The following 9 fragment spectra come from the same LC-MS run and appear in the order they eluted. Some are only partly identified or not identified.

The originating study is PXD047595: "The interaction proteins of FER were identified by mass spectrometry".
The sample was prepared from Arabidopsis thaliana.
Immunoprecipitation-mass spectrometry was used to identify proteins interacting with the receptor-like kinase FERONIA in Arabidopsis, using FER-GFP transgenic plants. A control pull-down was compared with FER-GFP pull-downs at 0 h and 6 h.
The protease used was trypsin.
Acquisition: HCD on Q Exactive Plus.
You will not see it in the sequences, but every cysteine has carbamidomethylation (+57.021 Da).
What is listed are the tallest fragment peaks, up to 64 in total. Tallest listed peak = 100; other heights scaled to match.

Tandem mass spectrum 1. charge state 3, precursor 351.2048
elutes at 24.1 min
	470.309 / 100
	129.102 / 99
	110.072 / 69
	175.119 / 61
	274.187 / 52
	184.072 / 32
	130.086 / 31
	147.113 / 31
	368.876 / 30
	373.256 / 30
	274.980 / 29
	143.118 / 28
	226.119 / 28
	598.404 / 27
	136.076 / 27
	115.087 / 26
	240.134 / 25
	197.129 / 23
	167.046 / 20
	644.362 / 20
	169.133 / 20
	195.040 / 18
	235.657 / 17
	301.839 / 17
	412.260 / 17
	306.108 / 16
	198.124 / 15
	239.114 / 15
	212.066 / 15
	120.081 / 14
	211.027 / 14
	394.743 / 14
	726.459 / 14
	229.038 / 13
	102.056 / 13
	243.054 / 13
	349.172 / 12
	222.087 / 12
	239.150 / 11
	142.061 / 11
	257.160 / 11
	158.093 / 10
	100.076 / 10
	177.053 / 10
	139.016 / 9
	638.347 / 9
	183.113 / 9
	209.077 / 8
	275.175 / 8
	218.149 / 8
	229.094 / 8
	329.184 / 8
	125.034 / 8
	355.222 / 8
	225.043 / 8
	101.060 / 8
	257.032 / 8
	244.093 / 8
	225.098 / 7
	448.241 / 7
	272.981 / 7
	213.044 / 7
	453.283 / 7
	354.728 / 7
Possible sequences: {"NNPQKPVVR": 0.99}
Modifications: none
Calculated mass: 1050.5934 Da
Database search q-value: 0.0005
Explained peaks: 470.309 y4 | 175.119 y1 | 274.187 y2 | 373.256 y3 | 598.404 y5 | 235.657 y4++ | 412.260 y7++ | 212.066 b2-NH3 | 726.459 y6 | 257.160 y2-NH3 | 158.093 y1-NH3 | 275.175 y7+++ | 229.094 b2 | 355.222 y6-NH3++ | 453.283 y4-NH3

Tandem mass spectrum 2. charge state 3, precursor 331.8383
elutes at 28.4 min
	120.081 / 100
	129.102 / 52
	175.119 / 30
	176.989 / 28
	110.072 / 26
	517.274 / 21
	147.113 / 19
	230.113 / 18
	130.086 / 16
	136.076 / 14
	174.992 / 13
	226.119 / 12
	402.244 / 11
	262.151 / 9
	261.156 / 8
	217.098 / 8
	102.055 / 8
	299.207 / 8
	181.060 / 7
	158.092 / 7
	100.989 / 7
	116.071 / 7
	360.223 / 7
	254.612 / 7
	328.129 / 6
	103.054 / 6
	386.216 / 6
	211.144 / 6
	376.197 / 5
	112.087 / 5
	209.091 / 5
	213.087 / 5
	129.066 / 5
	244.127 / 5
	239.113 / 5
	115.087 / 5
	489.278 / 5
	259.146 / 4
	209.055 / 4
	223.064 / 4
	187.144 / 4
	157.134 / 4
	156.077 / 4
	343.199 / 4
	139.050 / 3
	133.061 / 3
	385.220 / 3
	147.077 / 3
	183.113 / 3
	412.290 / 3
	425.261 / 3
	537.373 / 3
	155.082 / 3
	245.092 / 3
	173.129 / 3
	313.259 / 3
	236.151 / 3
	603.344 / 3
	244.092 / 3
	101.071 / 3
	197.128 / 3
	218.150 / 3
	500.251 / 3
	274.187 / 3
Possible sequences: {"ENFDKVNK": 0.80}
Explained peaks: 120.081 imm(F) | 129.102 y1-H2O | 147.113 y1 | 130.086 y1-NH3 | 261.156 y2 | 102.055 a1 | 360.223 y3 | 244.127 y2-NH3 | 343.199 y3-NH3 | 236.151 y4-NH3++ | 603.344 y5 | 244.092 b2

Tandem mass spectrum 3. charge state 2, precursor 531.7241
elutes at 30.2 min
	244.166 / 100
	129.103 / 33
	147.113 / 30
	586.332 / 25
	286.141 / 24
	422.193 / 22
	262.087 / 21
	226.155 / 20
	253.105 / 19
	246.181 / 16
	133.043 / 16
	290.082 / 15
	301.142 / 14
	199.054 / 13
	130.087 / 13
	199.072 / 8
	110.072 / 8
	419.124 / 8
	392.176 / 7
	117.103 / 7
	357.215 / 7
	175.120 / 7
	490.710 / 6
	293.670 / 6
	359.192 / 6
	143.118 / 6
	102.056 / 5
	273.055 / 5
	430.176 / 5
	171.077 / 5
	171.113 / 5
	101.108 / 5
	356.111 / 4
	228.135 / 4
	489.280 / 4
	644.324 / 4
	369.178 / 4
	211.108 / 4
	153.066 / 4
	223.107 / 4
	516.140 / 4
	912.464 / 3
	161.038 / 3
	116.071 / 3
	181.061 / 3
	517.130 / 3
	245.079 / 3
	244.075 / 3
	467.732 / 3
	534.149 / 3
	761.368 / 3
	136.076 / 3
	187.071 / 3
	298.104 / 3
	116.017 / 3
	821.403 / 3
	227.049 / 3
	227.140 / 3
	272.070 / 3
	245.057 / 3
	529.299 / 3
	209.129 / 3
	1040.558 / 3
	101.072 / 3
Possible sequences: {"CEEDAVDPK": 0.99}
Modifications: only the fixed ones
Calculated mass: 1061.4335 Da
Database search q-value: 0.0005
Explained peaks: 244.166 y2 | 129.103 y1-H2O | 147.113 y1 | 286.141 int. DAV | 262.087 a2 | 226.155 y2-H2O | 133.043 a1 | 290.082 b2 | 130.087 y1-NH3 | 419.124 b3 | 359.192 y3 | 102.056 imm(E) | 101.108 imm(K) | 644.324 y6 | 516.140 b4-H2O | 534.149 b4 | 227.140 y2-NH3 | 272.070 b2-H2O | 529.299 y5

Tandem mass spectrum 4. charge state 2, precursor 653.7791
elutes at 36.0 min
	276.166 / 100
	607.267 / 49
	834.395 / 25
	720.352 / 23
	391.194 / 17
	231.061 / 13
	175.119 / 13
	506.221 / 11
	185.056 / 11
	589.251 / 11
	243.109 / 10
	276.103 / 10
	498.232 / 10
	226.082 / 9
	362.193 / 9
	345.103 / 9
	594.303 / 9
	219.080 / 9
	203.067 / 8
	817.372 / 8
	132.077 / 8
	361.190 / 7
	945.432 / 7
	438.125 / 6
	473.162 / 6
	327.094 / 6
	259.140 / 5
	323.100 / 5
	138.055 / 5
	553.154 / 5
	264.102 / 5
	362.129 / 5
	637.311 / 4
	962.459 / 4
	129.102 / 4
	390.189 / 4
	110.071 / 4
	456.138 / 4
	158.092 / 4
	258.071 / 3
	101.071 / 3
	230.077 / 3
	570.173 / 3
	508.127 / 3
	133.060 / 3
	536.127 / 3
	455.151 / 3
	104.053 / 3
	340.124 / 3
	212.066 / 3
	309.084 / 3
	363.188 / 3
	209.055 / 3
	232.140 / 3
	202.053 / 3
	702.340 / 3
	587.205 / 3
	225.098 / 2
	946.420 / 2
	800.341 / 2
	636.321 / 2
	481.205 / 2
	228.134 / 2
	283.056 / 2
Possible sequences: {"DDNQNITDDTR": 0.99}
Modifications: none
Calculated mass: 1305.5433 Da
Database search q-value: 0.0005
Explained peaks: 276.166 y2 | 607.267 y5 | 834.395 y7 | 720.352 y6 | 391.194 y3 | 231.061 b2 | 175.119 y1 | 506.221 y4 | 589.251 y5-H2O | 243.109 int. NQ | 345.103 b3 | 203.067 a2 | 817.372 y7-NH3 | 945.432 y8-NH3 | 473.162 b4 | 327.094 b3-H2O | 259.140 y2-NH3 | 962.459 y8 | 456.138 b4-NH3 | 158.092 y1-NH3 | 101.071 imm(Q) | 230.077 int. DN | 455.151 b4-H2O | 702.340 y6-H2O | 587.205 b5 | 228.134 int. NI

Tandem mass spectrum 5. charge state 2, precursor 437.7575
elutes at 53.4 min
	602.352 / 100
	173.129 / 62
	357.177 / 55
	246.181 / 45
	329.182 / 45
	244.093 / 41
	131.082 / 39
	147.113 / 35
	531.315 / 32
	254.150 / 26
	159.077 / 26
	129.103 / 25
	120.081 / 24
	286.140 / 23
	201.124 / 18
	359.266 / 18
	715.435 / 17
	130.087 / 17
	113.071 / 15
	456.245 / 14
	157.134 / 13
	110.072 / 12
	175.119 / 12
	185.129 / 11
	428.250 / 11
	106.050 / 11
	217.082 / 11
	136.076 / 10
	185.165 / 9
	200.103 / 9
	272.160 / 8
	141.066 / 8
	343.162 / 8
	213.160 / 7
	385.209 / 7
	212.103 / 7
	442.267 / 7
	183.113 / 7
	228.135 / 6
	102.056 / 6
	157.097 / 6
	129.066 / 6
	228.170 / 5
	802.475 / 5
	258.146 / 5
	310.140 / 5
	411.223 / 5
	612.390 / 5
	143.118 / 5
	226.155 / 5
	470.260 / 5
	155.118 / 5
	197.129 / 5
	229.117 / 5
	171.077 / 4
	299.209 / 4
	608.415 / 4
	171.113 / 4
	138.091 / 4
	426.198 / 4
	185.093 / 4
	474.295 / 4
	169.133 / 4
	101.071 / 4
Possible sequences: {"GTIQDIVK via the M+1 peak": 0.99}
Modifications: none
Calculated mass: 872.4967 Da
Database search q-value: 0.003
Explained peaks: 602.352 y5 | 357.177 int. IQD | 246.181 y2 | 131.082 a2 | 147.113 y1 | 254.150 b3-H2O | 159.077 b2 | 129.103 y1-H2O | 359.266 y3 | 715.435 y6 | 130.087 y1-NH3 | 456.245 int. QDIV | 428.250 p-H2O++ | 272.160 b3 | 141.066 b2-H2O | 228.170 y2-H2O | 470.260 int. IQDI | 474.295 y4 | 101.071 imm(Q)

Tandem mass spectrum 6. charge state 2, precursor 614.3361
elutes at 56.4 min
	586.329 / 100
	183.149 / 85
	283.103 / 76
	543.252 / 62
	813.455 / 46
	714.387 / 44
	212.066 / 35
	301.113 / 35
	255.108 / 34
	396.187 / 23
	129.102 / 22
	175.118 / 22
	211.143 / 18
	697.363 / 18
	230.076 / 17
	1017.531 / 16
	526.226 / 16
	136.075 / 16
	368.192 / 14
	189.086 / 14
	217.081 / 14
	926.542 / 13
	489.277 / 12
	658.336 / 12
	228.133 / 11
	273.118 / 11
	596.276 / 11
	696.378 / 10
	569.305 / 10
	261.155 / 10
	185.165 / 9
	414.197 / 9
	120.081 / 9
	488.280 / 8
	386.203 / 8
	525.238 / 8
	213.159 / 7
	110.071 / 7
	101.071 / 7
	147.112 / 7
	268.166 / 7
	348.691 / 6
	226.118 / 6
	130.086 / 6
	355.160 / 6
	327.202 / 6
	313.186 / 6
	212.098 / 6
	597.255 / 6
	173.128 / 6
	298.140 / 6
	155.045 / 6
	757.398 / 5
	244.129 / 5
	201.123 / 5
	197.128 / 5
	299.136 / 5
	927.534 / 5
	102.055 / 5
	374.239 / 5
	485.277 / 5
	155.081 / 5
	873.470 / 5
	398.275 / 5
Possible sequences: {"PIGSGGGTLNLNK": 0.90}
Modifications: none
Calculated mass: 1226.6619 Da
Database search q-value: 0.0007
Explained peaks: 183.149 a2 | 129.102 y1-H2O | 211.143 b2 | 1017.531 y11 | 261.155 y2 | 488.280 y4 | 147.112 y1 | 268.166 b3 | 130.086 y1-NH3 | 244.129 y2-NH3 | 374.239 y3 | 873.470 y9

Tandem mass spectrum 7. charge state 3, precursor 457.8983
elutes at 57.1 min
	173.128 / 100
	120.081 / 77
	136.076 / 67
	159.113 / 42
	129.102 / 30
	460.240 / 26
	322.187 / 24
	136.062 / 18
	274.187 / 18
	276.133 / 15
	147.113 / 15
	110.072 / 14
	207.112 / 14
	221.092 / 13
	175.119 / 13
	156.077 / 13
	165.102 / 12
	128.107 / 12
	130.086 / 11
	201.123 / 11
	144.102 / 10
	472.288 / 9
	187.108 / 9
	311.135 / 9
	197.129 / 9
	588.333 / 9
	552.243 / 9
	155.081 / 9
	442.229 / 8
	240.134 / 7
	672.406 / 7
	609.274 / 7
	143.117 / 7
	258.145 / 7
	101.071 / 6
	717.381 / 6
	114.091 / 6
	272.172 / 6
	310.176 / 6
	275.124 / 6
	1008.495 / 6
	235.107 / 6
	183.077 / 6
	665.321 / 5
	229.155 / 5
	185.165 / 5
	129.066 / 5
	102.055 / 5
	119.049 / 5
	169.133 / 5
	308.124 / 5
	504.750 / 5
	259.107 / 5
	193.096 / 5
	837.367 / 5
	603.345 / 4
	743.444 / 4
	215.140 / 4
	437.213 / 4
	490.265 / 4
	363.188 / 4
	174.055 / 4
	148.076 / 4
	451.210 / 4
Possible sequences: {"SIYGSFEKPSEK": 0.99}
Modifications: none
Calculated mass: 1370.6718 Da
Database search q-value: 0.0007
Explained peaks: 173.128 a2 | 120.081 imm(F) | 136.076 imm(Y) | 129.102 y1-H2O | 460.240 y4 | 147.113 y1 | 207.112 int. SF-CO | 221.092 int. YG | 130.086 y1-NH3 | 201.123 b2 | 588.333 y5 | 442.229 y4-H2O | 258.145 y2-H2O | 717.381 y6 | 1008.495 y9 | 235.107 int. SF | 102.055 imm(E) | 308.124 int. YGS | 504.750 y9++ | 193.096 int. YG-CO | 363.188 y3

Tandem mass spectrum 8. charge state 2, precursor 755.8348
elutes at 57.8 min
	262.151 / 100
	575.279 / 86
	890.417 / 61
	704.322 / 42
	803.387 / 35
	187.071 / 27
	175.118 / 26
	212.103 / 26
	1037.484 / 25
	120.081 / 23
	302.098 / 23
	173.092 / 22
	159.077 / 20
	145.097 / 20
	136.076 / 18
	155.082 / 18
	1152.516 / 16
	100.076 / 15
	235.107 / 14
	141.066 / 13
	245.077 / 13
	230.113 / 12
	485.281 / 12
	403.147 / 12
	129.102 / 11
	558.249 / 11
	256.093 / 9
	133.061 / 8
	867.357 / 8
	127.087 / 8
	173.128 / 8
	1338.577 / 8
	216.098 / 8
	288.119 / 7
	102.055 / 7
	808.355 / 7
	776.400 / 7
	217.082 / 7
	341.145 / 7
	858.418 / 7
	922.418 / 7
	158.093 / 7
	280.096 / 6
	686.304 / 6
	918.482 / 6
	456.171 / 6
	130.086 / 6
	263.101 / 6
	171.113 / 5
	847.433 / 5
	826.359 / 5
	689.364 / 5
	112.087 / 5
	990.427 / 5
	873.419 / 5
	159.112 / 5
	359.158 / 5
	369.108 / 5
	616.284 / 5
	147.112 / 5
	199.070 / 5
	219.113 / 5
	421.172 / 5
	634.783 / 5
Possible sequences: {"ATGEDFSVEPTDSR": 0.99}
Modifications: none
Calculated mass: 1509.6583 Da
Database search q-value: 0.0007
Explained peaks: 262.151 y2 | 575.279 y5 | 890.417 y8 | 704.322 y6 | 803.387 y7 | 187.071 int. GE | 175.118 y1 | 212.103 b3-H2O | 1037.484 y9 | 120.081 imm(F) | 302.098 int. GED | 173.092 b2 | 159.077 int. TG | 145.097 a2 | 155.082 b2-H2O | 1152.516 y10 | 235.107 int. FS | 141.066 int. TG-H2O | 245.077 int. ED | 230.113 b3 | 403.147 int. TGED | 558.249 y5-NH3 | 1338.577 y12 | 288.119 int. TGE | 102.055 imm(E) | 217.082 int. TD | 341.145 b4-H2O | 158.093 y1-NH3 | 686.304 y6-H2O | 456.171 b5-H2O | 263.101 int. DF | 112.087 imm(R-NH3) | 359.158 b4 | 199.070 int. TD-H2O

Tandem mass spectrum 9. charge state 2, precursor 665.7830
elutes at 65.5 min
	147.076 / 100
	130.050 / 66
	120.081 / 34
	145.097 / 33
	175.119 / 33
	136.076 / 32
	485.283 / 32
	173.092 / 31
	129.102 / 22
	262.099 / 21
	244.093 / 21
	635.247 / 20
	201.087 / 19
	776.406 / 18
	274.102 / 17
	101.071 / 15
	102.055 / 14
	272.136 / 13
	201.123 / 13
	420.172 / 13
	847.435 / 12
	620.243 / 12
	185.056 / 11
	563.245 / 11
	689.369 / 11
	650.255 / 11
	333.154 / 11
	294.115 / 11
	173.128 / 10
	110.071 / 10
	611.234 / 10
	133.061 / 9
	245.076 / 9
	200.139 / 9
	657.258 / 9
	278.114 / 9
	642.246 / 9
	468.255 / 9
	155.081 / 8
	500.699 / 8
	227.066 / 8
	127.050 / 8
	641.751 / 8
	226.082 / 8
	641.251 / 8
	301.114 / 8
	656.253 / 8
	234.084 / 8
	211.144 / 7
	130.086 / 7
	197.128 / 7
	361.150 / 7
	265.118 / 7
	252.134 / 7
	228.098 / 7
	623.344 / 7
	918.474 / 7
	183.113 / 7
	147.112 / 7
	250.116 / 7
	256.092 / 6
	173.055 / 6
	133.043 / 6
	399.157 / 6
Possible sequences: {"TAENFANYTGDQ": 0.75}
Explained peaks: 147.076 y1 | 130.050 y1-NH3 | 120.081 imm(F) | 145.097 a2 | 136.076 imm(Y) | 173.092 b2 | 262.099 y2 | 244.093 y2-H2O | 201.087 int. AE | 274.102 int. TGD | 101.071 imm(Q) | 102.055 imm(E) | 420.172 y4 | 563.245 b5 | 333.154 int. NFA | 245.076 y2-NH3 | 278.114 int. NY | 155.081 b2-H2O | 301.114 y3-H2O | 265.118 int. YT | 250.116 int. NY-CO | 256.092 int. TGD-H2O | 173.055 int. GD